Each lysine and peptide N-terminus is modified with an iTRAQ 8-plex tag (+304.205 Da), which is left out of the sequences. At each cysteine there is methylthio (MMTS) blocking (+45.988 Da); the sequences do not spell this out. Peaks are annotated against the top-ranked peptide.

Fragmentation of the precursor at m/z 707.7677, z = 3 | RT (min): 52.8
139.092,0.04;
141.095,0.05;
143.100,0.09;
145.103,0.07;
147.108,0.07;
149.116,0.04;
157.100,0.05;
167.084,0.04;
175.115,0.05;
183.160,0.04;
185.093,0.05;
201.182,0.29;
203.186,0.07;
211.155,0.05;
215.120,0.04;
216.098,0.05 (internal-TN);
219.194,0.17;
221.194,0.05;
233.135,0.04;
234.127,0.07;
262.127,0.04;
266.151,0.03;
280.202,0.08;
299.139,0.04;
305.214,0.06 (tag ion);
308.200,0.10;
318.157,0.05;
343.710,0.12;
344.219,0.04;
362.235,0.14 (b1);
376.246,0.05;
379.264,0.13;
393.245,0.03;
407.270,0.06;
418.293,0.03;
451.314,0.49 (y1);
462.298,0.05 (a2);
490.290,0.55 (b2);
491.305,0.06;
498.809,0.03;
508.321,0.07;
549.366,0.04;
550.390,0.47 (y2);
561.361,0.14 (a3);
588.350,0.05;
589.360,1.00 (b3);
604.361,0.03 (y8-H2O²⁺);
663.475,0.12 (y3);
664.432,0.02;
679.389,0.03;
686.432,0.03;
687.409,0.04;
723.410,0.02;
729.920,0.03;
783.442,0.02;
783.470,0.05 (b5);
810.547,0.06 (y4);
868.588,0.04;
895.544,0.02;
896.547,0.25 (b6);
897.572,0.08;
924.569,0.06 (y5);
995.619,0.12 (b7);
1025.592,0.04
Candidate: GQVPPLVTTNFLVK (99%)
Chemical formula: C85[13C]14H165N23[15N]2O25 | Monoisotopic mass: 2120.2819 Da | Error: -0.3 ppm | Share of listed intensity explained: 57% | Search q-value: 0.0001 | Protein: Protein transport protein Sec24C (SEC24C, P53992) | Residues: 351-364 | Observed mass: 2120.281 Da | Order not fixed by the main ion series: none

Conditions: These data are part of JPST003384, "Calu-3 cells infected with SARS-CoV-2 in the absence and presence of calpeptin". The sample originates from Homo sapiens. The proteins had been digested by trypsin. Spectra from TripleTOF 5600.